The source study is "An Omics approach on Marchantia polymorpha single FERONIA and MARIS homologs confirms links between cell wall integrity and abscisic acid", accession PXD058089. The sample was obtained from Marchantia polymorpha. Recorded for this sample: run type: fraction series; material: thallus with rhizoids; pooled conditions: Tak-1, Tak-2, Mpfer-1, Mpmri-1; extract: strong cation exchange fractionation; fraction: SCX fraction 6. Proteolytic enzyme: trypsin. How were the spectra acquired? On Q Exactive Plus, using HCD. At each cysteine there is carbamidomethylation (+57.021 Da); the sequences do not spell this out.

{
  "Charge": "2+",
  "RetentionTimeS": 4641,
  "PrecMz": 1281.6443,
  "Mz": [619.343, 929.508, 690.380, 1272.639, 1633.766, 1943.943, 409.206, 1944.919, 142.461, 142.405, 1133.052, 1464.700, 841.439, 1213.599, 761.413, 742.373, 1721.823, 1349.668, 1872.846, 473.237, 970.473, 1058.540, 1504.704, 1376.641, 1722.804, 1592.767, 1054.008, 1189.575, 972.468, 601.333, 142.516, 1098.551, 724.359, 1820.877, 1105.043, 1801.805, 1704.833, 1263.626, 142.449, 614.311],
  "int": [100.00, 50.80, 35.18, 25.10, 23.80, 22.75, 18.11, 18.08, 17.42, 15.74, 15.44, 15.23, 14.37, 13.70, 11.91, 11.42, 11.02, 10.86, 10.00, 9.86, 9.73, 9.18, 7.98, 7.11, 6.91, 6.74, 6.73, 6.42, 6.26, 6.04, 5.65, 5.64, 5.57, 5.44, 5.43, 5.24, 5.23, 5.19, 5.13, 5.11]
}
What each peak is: 409.206 y_3, 619.343 y_5, 690.380 y_6, 761.413 y_7, 929.508 y_9, 1058.540 y_10, 1349.668 y_12, 1464.700 y_13, 1592.767 y_14, 1721.823 y_15, 1820.877 y_16, 1054.008 y_19++, 1133.052 y_21++, 1189.575 y_22++, 614.311 b_7, 742.373 b_8, 841.439 b_9, 970.473 b_10, 1213.599 b_12, 1504.704 b_14, 1633.766 b_15, 1943.943 b_19, 972.468 b_19++, 601.333 y_5-H2O, 1704.833 y_15-NH3, 724.359 b_8-H2O, 1272.639 p-H2O++, 473.237 internal PLFD
Interpretation: SPLGTSAQVEKDYQEPAAAPLFDK
Reliability: 0.99
Molecular formula: C114H176N28O39; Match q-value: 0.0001; Source protein: Uncharacterized protein (AXG93_3102s1480, A0A176W9S1); Protein positions: 19-42